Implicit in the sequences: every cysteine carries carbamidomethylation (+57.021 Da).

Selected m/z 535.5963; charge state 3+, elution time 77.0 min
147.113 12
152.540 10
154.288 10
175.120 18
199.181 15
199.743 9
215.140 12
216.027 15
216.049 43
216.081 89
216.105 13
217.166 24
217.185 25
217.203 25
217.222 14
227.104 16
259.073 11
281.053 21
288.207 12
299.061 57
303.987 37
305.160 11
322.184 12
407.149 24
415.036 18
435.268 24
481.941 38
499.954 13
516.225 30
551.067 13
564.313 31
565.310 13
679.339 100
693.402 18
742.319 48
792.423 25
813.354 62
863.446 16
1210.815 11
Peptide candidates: none found

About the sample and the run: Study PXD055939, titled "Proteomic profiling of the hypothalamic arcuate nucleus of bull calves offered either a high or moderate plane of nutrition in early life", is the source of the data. Sample origin: Bos taurus. The proteins had been digested by trypsin. Instrument = Q Exactive HF; fragmentation = HCD.